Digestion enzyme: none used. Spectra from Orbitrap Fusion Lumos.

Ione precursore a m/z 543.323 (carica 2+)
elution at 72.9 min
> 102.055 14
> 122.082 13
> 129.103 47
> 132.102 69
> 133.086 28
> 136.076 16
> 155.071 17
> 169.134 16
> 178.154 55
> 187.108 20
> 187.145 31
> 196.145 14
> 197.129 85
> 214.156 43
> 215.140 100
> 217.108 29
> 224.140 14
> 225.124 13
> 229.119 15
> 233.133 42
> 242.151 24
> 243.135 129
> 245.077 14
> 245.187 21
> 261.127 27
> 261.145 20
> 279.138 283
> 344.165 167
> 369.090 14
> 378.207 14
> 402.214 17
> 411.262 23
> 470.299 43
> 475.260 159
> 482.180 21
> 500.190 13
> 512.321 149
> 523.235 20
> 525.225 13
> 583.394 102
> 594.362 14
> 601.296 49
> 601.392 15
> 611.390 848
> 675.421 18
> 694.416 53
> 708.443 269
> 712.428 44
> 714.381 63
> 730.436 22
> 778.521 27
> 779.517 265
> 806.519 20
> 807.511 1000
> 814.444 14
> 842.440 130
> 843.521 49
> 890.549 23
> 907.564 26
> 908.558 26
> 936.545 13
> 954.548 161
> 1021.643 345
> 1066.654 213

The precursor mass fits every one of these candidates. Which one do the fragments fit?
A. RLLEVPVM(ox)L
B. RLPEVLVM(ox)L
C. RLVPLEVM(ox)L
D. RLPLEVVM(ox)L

Option A.

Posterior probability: 99%
Peak assignments: y1 (132.102) | y2 (279.138) | y3 (378.207) | y4 (475.260) | b4 (512.321) | b5 (611.390) | b6 (708.443) | b7 (807.511) | b8 (954.548) | y2-64 (215.140) | y2-18 (261.127) | y4-64 (411.262) | b5-17 (594.362) | b8-64 (890.549) | b8-18 (936.545) | a5 (583.394) | a7 (779.517) | int(VP-28) (169.134) | int(VP) (197.129) | int(LE-18) (225.124) | int(EV) (229.119) | int(LE) (243.135) | int(PVM(ox)) (344.165) | imm. E (102.055)